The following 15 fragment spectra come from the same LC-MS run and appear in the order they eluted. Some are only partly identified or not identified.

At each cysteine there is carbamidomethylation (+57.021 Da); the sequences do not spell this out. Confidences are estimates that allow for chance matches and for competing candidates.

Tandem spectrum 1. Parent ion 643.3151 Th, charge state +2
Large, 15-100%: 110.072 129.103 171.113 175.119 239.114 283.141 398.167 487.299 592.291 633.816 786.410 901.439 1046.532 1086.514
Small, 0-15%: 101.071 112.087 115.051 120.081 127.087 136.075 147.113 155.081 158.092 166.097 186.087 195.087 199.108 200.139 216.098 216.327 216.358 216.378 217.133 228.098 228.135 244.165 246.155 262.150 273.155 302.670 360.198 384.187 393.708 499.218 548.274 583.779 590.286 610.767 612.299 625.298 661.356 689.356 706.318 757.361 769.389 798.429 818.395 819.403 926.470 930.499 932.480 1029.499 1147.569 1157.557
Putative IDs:
1. TPGQDPSDQLAR at M+1 (confidence 99%)
Annotation:
m/z 101.071: immonium Q
m/z 112.087: immonium R-NH3
m/z 158.092: y1-NH3
m/z 171.113: a2
m/z 175.119: y1
m/z 199.108: b2
m/z 228.135: a3
m/z 246.155: y2
m/z 283.141: internal-PGQ
m/z 384.187: b4
m/z 393.708: y7++
m/z 398.167: internal-PGQD
m/z 487.299: y4
m/z 499.218: b5
m/z 583.779: y11-NH3++
m/z 592.291: y11++
m/z 612.299: internal-PSDQLA
m/z 633.816: precursor-H2O++
m/z 689.356: y6
m/z 769.389: y7-NH3
m/z 786.410: y7
m/z 901.439: y8
m/z 1029.499: y9
m/z 1086.514: y10

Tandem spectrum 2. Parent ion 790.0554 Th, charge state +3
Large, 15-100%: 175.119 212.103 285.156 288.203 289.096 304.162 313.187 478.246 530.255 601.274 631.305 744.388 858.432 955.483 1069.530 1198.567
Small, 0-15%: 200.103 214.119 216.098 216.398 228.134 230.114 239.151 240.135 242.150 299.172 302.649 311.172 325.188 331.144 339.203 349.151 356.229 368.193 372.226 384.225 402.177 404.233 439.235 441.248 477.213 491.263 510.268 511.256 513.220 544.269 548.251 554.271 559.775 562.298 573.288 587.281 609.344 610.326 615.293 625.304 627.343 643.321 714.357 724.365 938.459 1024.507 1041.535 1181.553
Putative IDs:
1. QKAEAVNTQAQENPNITPEER at M+1 (confidence 98%)
Annotation:
m/z 175.119: y1
m/z 200.103: internal-QA
m/z 212.103: internal-NP
m/z 214.119: internal-VN
m/z 216.098: internal-NT
m/z 228.134: internal-NI
m/z 230.114: internal-TQ
m/z 239.151: b2-H2O
m/z 240.135: b2-NH3
m/z 285.156: internal-AVN
m/z 304.162: y2
m/z 311.172: b3-NH3
m/z 325.188: internal-PNI
m/z 478.246: y8++
m/z 510.268: b5-H2O
m/z 511.256: b5-NH3
m/z 530.255: y4
m/z 610.326: b6-NH3
m/z 627.343: b6
m/z 631.305: y5
m/z 724.365: b7-NH3
m/z 744.388: y6
m/z 858.432: y7
m/z 938.459: y8-NH3
m/z 955.483: y8
m/z 1024.507: b10-NH3
m/z 1041.535: b10
m/z 1069.530: y9
m/z 1181.553: y10-NH3
m/z 1198.567: y10

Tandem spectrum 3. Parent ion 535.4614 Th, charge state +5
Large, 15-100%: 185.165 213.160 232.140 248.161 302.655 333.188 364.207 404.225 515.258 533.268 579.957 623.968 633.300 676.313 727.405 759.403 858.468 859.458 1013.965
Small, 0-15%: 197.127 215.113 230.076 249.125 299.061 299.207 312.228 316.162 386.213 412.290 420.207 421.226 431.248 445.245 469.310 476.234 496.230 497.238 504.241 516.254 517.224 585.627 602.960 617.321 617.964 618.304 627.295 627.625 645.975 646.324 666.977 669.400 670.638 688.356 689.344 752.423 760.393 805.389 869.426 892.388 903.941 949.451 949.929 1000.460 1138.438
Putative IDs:
1. KGILGPEGHSYSRPEECEIEATGR at M+1 (confidence 99%)
Annotation:
m/z 215.113: y2-NH3
m/z 232.140: y2
m/z 299.207: b3
m/z 316.162: y3-NH3
m/z 333.188: y3
m/z 386.213: y4-H2O
m/z 404.225: y4
m/z 412.290: b4
m/z 445.245: b9++
m/z 469.310: b5
m/z 515.258: y5-H2O
m/z 533.268: y5
m/z 579.957: b16+++
m/z 633.300: b17+++
m/z 676.313: b18+++
m/z 752.423: b8
m/z 869.426: b16++
m/z 892.388: y15++
m/z 949.451: b17++
m/z 1013.965: b18++

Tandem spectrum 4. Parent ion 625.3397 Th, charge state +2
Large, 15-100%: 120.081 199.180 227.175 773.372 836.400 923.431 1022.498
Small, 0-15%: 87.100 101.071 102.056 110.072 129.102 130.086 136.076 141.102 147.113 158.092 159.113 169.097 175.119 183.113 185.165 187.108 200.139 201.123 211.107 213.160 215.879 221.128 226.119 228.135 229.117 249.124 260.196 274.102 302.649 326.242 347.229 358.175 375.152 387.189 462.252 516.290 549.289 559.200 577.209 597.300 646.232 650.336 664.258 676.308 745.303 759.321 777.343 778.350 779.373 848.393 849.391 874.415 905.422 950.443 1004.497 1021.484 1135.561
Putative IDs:
1. LLVSGETSDSIK at M+1 (confidence 99%)
Annotation:
m/z 102.056: immonium E
m/z 129.102: y1-H2O
m/z 130.086: y1-NH3
m/z 147.113: y1
m/z 159.113: internal-VS-CO
m/z 169.097: internal-VS-H2O
m/z 183.113: internal-SI-H2O
m/z 185.165: internal-LV-CO
m/z 187.108: internal-VS
m/z 199.180: a2
m/z 201.123: internal-SI
m/z 213.160: internal-LV
m/z 227.175: b2
m/z 260.196: y2
m/z 274.102: internal-SGE
m/z 326.242: b3
m/z 347.229: y3
m/z 375.152: internal-SGET
m/z 462.252: y4
m/z 549.289: y5
m/z 650.336: y6
m/z 779.373: y7
m/z 836.400: y8
m/z 905.422: y9-H2O
m/z 923.431: y9
m/z 1004.497: y10-H2O
m/z 1022.498: y10

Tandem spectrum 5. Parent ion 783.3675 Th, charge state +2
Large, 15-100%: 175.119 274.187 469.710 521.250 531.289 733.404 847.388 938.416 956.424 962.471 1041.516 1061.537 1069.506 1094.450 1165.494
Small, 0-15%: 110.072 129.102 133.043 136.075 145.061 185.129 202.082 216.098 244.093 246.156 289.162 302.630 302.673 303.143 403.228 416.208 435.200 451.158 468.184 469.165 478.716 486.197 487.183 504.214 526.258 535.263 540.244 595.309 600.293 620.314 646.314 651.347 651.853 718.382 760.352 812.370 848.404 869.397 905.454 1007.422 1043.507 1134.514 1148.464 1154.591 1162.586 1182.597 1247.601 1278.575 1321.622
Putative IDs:
1. SGGSNTVGGDIVTMNR at M+1 (confidence 55%)
2. SGGSN[+0.9840]TVGGDIVTMNR (confidence 35%)
Either deamidation, or the instrument picked a heavier isotope.
Annotation, taking the likeliest candidate:
m/z 145.061: b2
m/z 175.119: y1
m/z 202.082: b3
m/z 289.162: y2
m/z 486.197: b6-H2O
m/z 487.183: b6-NH3
m/z 521.250: y4
m/z 620.314: y5
m/z 733.404: y6
m/z 905.454: y8
m/z 962.471: y9
m/z 1061.537: y10
m/z 1162.586: y11

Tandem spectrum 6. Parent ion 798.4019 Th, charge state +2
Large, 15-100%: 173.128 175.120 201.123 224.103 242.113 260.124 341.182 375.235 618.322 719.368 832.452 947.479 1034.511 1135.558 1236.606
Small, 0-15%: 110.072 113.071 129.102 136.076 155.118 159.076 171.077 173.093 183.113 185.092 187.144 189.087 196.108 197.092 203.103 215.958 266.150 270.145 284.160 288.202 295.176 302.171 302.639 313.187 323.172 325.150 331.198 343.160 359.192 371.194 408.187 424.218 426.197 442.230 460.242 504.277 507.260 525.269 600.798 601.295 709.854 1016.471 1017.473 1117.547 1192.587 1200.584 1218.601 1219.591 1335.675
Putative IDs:
1. ASTVTTSDLTNESLR at M+1 (confidence 99%)
Annotation:
m/z 159.076: b2
m/z 171.077: internal-ST-H2O
m/z 173.128: internal-TV-CO
m/z 175.120: y1
m/z 183.113: internal-TV-H2O
m/z 185.092: internal-TT-H2O
m/z 189.087: internal-ST
m/z 201.123: internal-TV
m/z 203.103: internal-TT
m/z 242.113: b3-H2O
m/z 260.124: b3
m/z 284.160: internal-TVT-H2O
m/z 288.202: y2
m/z 302.171: internal-TVT
m/z 331.198: a4
m/z 341.182: b4-H2O
m/z 359.192: b4
m/z 375.235: y3
m/z 442.230: b5-H2O
m/z 460.242: b5
m/z 504.277: y4
m/z 601.295: y5-NH3
m/z 618.322: y5
m/z 709.854: y13-H2O++
m/z 719.368: y6
m/z 832.452: y7
m/z 947.479: y8
m/z 1034.511: y9
m/z 1117.547: y10-H2O
m/z 1135.558: y10
m/z 1218.601: y11-H2O
m/z 1236.606: y11
m/z 1335.675: y12

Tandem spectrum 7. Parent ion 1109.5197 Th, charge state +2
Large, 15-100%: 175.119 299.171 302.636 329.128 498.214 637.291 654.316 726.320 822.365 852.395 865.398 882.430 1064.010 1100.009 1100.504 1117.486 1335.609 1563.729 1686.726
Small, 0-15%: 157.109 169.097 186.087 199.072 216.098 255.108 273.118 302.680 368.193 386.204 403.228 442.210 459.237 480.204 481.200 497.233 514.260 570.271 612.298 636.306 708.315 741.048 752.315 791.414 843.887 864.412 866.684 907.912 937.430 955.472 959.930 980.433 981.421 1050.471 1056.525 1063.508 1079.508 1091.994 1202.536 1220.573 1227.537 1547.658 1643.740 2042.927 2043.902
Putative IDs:
1. LGQSQPACLQHDLDCYRR at M+1 (confidence 90%)
Annotation:
m/z 157.109: y1-H2O
m/z 169.097: internal-PA
m/z 175.119: y1
m/z 186.087: internal-GQ
m/z 216.098: internal-QS
m/z 255.108: internal-GQS-H2O
m/z 273.118: internal-GQS
m/z 299.171: b3
m/z 329.128: internal-PAC
m/z 368.193: b4-H2O
m/z 386.204: b4
m/z 442.210: internal-PACL
m/z 480.204: internal-CYR
m/z 497.233: b5-NH3
m/z 514.260: b5
m/z 570.271: internal-PACLQ
m/z 636.306: y4-H2O
m/z 637.291: y4-NH3
m/z 654.316: y4
m/z 752.315: y5-NH3
m/z 843.887: y13-NH3++
m/z 852.395: y13++
m/z 864.412: y6-H2O
m/z 865.398: y6-NH3
m/z 882.430: y6
m/z 907.912: y14-NH3++
m/z 955.472: b9
m/z 959.930: y15++
m/z 980.433: y7-NH3
m/z 1100.009: precursor-H2O++
m/z 1100.504: precursor-NH3++
m/z 1117.486: y8-NH3
m/z 1220.573: b11
m/z 1335.609: b12
m/z 1563.729: b14
m/z 1686.726: y13-NH3
m/z 2042.927: b17

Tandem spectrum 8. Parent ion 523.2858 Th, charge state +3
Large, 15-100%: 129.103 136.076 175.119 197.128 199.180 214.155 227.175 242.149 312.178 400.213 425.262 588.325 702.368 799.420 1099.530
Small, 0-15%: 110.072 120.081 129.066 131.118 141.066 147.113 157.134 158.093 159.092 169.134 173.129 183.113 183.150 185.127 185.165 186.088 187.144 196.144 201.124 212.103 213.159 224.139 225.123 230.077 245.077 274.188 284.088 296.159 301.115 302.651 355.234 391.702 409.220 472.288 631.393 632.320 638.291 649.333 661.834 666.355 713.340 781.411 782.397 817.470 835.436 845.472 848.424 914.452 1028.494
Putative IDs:
1. LIQLANDPNYLHR at M+1 (confidence 99%)
Annotation:
m/z 110.072: immonium H
m/z 136.076: immonium Y
m/z 157.134: internal-LA-CO
m/z 158.093: y1-NH3
m/z 175.119: y1
m/z 185.127: internal-LA
m/z 186.088: internal-AN
m/z 199.180: a2
m/z 212.103: internal-PN
m/z 214.155: internal-IQ-CO
m/z 227.175: b2
m/z 230.077: internal-ND
m/z 242.149: internal-IQ
m/z 301.115: internal-AND
m/z 312.178: y2
m/z 355.234: b3
m/z 391.702: y6-NH3++
m/z 400.213: y6++
m/z 425.262: y3
m/z 588.325: y4
m/z 661.834: y11-H2O++
m/z 702.368: y5
m/z 782.397: y6-NH3
m/z 799.420: y6
m/z 914.452: y7
m/z 1028.494: y8
m/z 1099.530: y9

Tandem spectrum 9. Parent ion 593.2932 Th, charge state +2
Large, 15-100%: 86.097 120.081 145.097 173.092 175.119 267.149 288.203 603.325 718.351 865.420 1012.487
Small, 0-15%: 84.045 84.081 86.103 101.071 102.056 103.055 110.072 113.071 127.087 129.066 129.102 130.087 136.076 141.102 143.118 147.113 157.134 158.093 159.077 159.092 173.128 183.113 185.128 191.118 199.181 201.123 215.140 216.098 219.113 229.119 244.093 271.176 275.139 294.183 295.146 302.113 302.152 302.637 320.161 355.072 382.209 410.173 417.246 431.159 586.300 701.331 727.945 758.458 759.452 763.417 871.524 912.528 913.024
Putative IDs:
1. TAFFDWELR at M+1 (confidence 99%)
Annotation:
m/z 84.045: immonium E-H2O
m/z 86.097: immonium L/I
m/z 102.056: immonium E
m/z 120.081: immonium F
m/z 145.097: a2
m/z 158.093: y1-NH3
m/z 159.092: immonium W
m/z 173.092: b2
m/z 175.119: y1
m/z 191.118: internal-AF-CO
m/z 219.113: internal-AF
m/z 267.149: internal-FF-CO
m/z 271.176: y2-NH3
m/z 288.203: y2
m/z 295.146: internal-FF
m/z 302.113: internal-DW
m/z 302.152: b3-H2O
m/z 320.161: b3
m/z 410.173: internal-FFD
m/z 417.246: y3
m/z 431.159: internal-DWE
m/z 586.300: y4-NH3
m/z 603.325: y4
m/z 701.331: y5-NH3
m/z 718.351: y5
m/z 865.420: y6
m/z 1012.487: y7

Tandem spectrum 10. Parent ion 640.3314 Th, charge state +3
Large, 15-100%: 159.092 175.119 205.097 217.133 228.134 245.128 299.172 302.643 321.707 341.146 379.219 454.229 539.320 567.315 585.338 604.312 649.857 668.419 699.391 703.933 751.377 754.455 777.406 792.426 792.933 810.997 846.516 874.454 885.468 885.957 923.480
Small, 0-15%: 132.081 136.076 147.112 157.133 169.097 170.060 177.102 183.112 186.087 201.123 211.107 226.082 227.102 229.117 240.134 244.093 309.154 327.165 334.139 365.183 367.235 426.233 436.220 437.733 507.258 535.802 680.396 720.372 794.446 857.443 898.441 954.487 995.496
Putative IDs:
1. IPENLINEPFFPAASMK at M+1 (confidence 99%)
Annotation:
m/z 147.112: y1
m/z 240.134: internal-PAA
m/z 245.128: y5-H2O++
m/z 327.165: internal-PAAS
m/z 341.146: internal-PEN
m/z 365.183: y3
m/z 426.233: a4
m/z 436.220: y4
m/z 454.229: b4
m/z 507.258: y5
m/z 539.320: a5
m/z 567.315: b5
m/z 604.312: y6
m/z 680.396: b6
m/z 751.377: y7
m/z 777.406: b7-NH3
m/z 794.446: b7
m/z 898.441: y8
m/z 923.480: b8
m/z 995.496: y9

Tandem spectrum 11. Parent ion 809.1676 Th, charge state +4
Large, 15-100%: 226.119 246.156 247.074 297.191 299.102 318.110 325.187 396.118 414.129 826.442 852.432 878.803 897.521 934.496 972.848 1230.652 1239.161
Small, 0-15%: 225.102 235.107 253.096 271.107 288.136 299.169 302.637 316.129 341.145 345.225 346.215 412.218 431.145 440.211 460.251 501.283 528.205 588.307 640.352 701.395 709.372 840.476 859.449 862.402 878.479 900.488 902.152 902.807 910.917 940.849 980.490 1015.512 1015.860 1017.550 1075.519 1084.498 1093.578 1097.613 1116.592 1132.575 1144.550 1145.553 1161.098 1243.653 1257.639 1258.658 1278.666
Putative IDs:
1. WEDPAGVPVSVFMFGGRRPEGIPLVYEAR at M+2 (confidence 65%)
Annotation:
m/z 226.119: internal-PAG
m/z 246.156: y2
m/z 288.136: a2
m/z 316.129: b2
m/z 325.187: internal-PAGV
m/z 341.145: internal-DPAG
m/z 528.205: b4
m/z 826.442: y22+++
m/z 878.479: y24+++
m/z 900.488: y16-NH3++
m/z 902.152: y25+++
m/z 934.496: y26+++
m/z 972.848: y27+++
m/z 1015.860: y28+++
m/z 1132.575: y20-NH3++
m/z 1230.652: y22-NH3++
m/z 1239.161: y22++
m/z 1243.653: y11

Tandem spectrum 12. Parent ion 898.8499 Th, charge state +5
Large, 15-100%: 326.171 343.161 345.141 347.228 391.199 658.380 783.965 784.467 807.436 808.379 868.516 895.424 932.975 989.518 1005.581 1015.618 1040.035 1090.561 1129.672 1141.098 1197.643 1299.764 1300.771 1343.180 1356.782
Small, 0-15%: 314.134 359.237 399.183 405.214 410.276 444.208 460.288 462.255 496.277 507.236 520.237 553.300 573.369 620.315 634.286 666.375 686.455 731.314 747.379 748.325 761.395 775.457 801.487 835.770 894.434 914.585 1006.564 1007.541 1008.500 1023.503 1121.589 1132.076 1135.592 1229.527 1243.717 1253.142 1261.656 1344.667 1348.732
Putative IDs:
1. YNIENGGPATETITNEVYQITTTISEYHTLEHPLPVDLSK at M+2 (confidence 85%)
Annotation:
m/z 343.161: internal-NEV
m/z 345.141: internal-TNE
m/z 347.228: y3
m/z 391.199: b3
m/z 405.214: internal-YQI
m/z 444.208: internal-TNEV
m/z 462.255: y4
m/z 520.237: b4
m/z 634.286: b5
m/z 658.380: y6
m/z 666.375: y12-NH3++
m/z 731.314: b7-NH3
m/z 748.325: b7
m/z 868.516: y8
m/z 932.975: y16++
m/z 989.518: y17++
m/z 1005.581: y9
m/z 1040.035: y18++
m/z 1090.561: y19++
m/z 1132.076: y20-H2O++
m/z 1141.098: y20++
m/z 1197.643: y21++
m/z 1229.527: b12-H2O
m/z 1253.142: y22-NH3++
m/z 1261.656: y22++
m/z 1343.180: y23++
m/z 1348.732: y12

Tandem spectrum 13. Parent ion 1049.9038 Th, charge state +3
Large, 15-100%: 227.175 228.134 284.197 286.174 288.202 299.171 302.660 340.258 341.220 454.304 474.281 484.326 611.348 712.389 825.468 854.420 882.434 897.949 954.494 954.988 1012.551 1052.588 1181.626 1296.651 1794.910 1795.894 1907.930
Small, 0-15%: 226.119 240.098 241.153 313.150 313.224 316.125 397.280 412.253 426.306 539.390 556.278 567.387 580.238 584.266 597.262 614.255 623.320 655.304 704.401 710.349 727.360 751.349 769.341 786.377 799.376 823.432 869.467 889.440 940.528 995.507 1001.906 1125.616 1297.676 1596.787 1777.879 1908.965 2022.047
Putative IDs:
1. TAISNNAGGILIILPTGGWDENLLTHWLR at M+2 (confidence 99%)
Annotation:
m/z 227.175: internal-IL
m/z 228.134: internal-NL
m/z 284.197: internal-GIL
m/z 286.174: b3
m/z 288.202: y2
m/z 299.171: internal-AGGI
m/z 313.150: internal-PTGG
m/z 316.125: internal-SNN
m/z 340.258: internal-ILI
m/z 341.220: internal-NLL
m/z 397.280: internal-GILI
m/z 474.281: y3
m/z 584.266: b6-NH3
m/z 611.348: y4
m/z 614.255: internal-PTGGWD
m/z 655.304: b7-NH3
m/z 712.389: y5
m/z 769.341: b9-NH3
m/z 786.377: b9
m/z 825.468: y6
m/z 882.434: b10-NH3
m/z 889.440: y15-NH3++
m/z 897.949: y15++
m/z 954.494: y16++
m/z 954.988: y16++ isotope
m/z 995.507: b11-NH3
m/z 1012.551: b11
m/z 1052.588: y8
m/z 1125.616: b12
m/z 1181.626: y9
m/z 1296.651: y10
m/z 1596.787: y13
m/z 1777.879: y15-NH3
m/z 1794.910: y15

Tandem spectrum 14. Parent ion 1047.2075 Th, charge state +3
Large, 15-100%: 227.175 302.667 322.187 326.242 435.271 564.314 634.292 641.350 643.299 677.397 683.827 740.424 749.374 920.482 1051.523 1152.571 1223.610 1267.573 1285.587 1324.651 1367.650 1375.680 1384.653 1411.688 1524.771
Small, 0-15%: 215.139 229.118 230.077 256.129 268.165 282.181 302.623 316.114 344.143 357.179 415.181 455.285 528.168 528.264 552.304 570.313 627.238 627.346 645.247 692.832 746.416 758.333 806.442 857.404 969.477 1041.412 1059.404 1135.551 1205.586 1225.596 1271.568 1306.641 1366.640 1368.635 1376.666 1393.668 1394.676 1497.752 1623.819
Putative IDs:
1. LIVEDAVNDDNSVIVLSTATM[+15.9949]NELELFR at M+3 (confidence 90%)
Annotation:
m/z 227.175: b2
m/z 316.114: internal-EDA
m/z 322.187: y2
m/z 326.242: b3
m/z 344.143: internal-VED
m/z 357.179: internal-NEL
m/z 415.181: internal-VEDA
m/z 435.271: y3
m/z 455.285: b4
m/z 552.304: b5-H2O
m/z 564.314: y4
m/z 570.313: b5
m/z 641.350: b6
m/z 677.397: y5
m/z 740.424: b7
m/z 806.442: y6
m/z 920.482: y7
m/z 1267.573: b12-H2O
m/z 1285.587: b12
m/z 1366.640: b13-H2O
m/z 1367.650: b13-H2O isotope
m/z 1384.653: b13
m/z 1497.752: b14

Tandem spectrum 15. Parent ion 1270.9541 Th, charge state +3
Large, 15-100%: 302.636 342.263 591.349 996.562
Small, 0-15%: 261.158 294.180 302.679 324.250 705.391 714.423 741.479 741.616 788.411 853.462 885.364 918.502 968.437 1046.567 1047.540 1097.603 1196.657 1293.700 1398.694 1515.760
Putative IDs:
1. MAGSMLEDVISSIESCGGLNLIEDLQQNVNPSIFK at M+2 (confidence 55%)
Annotation:
m/z 294.180: y2
m/z 591.349: y5
m/z 705.391: y6
m/z 918.502: y8
m/z 1046.567: y9

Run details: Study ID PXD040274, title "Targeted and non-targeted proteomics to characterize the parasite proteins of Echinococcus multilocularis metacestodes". Species of origin: Echinococcus multilocularis. The sample: material: metacestode vesicle tissue; method: nanoLC C18, Q Exactive, data-dependent label-free. Protease used: trypsin. Fragmentation by HCD.